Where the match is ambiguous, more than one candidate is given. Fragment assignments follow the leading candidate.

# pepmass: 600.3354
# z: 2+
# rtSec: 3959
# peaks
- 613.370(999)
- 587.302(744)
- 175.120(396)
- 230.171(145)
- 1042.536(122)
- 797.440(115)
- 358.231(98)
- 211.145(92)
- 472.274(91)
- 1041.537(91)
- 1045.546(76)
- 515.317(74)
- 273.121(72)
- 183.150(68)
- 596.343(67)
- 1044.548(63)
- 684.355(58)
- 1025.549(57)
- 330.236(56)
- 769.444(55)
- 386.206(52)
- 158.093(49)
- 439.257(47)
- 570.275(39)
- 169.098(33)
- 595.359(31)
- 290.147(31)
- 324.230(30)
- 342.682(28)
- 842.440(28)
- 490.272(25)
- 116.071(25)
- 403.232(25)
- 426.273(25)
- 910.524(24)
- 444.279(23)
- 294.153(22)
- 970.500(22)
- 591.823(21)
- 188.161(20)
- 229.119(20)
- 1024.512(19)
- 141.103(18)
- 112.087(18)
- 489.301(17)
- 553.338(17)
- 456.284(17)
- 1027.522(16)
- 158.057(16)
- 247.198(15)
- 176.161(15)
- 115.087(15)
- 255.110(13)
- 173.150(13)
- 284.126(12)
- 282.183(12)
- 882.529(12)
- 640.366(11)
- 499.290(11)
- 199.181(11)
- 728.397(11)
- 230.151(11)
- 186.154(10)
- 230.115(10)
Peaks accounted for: y1 +R (175.120), y2 +D (290.147), y3 +L (403.232), y5 +PL (613.370), y6 +D (728.397), y7 +N (842.440), b1 +(tmt)-Q (358.231), b2 +N (472.274), b3 +D (587.302), b4 +P (684.355), b5 +L (797.440), b6 +L (910.524), b7 +D (1025.549), y1-17 (158.093), y2-17 (273.121), y3-17 (386.206), y4-17 (499.290), y5-18 (595.359), y5-17 (596.343), b3-17 (570.275), a1 (330.236), a2 (444.279), a5 (769.444), a6 (882.529), prec-17^2 (591.823), internal PL-28 (183.150), internal PL (211.145), internal LD (229.119), internal PLL (324.230), internal DPLL (439.257), imm R-17 (112.087), whole tag (230.171)
Best hit: (tmt)-QNDPLLDR
Match confidence: almost certain
Modifications: a TMT 6/10/11-plex tag on the N-terminus
Precursor error: +4.5 ppm
Bond coverage: 7 of 7
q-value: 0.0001
Precursor neutral mass: 1198.656 Da

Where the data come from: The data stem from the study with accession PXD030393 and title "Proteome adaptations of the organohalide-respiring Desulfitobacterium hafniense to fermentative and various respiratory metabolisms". Biological source: Desulfitobacterium hafniense DCB-2. Sample conditions: strain: DCB-2; material: cells; extract: OFF-Gel peptide fraction; fraction: 01. The enzyme used for digestion was trypsin. Fragmentation by HCD; spectra measured on Orbitrap Fusion Lumos.